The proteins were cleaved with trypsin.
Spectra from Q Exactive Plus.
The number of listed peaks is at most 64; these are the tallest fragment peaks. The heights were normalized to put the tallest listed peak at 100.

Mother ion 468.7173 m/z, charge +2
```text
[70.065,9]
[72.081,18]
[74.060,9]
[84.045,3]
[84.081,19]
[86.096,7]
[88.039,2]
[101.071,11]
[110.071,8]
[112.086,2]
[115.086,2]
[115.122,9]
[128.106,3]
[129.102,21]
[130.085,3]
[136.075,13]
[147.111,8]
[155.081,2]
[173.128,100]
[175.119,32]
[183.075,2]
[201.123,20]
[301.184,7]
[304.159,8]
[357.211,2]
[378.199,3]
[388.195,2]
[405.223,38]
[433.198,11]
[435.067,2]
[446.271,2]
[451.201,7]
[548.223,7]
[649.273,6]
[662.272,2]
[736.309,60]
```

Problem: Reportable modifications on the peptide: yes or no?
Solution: No modification to report.

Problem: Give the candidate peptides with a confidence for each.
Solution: TVSTDEER (confidence 0.99)

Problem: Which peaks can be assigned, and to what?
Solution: 72.081: V immonium | 74.060: a1 | 84.045: E-H2O immonium | 88.039: D immonium | 112.086: R-NH3 immonium | 173.128: a2 | 175.119: y1 | 201.123: b2 | 304.159: y2 | 433.198: y3 | 548.223: y4 | 649.273: y5 | 736.309: y6

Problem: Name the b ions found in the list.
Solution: b2.

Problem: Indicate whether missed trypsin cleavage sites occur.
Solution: The peptide contains none.

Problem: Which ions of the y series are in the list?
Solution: y1, y2, y3, y4, y5 and y6.